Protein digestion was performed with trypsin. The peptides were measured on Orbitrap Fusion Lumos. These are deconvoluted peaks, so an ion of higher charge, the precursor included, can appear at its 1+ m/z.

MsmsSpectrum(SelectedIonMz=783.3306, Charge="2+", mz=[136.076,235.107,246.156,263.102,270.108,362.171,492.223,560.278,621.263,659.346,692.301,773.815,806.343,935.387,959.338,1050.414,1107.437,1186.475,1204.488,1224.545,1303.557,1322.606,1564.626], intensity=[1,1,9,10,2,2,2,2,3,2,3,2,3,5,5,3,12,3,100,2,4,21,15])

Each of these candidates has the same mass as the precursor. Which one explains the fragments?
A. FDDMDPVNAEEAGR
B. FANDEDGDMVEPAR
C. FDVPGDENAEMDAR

C = FDVPGDENAEMDAR. b and y ions that find a matching peak: 2 for A, 1 for B and 12 for C.

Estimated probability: 99%
Matched peaks: 246.156 y(2); 492.223 y(4); 621.263 y(5); 692.301 y(6); 806.343 y(7); 935.387 y(8); 1050.414 y(9); 1107.437 y(10); 1204.488 y(11); 1303.557 y(12); 263.102 b(2); 362.171 b(3); 1186.475 y(11)-H2O; 235.107 a(2); 270.108 int PGD